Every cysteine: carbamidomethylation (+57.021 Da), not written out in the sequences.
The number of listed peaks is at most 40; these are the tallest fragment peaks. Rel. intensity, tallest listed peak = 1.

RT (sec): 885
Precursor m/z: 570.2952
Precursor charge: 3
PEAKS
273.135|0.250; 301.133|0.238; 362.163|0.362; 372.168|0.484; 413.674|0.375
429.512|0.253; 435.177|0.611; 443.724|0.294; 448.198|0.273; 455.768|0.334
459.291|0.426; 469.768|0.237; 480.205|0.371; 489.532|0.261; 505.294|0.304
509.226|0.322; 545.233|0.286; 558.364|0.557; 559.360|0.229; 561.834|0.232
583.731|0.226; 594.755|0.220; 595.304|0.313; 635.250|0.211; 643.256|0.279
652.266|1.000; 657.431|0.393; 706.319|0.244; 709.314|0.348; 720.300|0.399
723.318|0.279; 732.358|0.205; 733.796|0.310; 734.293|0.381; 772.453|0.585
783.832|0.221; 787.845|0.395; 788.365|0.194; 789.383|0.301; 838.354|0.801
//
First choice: KGYSESGEVDVVSKPK 90%
PTMs: none | Elemental formula: C74H121N19O27 | Calculated monoisotopic mass: 1707.8679 Da | Matched intensity: 22% | Precursor neutral mass: 1707.864 Da | Order taken from the database: K1-G7, S13-K16
Assignments:
838.354,b8
772.453,y7
558.364,y5
459.291,y4
657.431,y6
709.314,b7

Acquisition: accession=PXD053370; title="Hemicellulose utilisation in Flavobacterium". Sample source (organism): Flavobacterium sp. F52. Sample details: strain: DSM2064 (UW101); material: whole cells; medium: minimal A medium with xyloglucan. Proteolytic enzyme: trypsin. The data come from Orbitrap Fusion.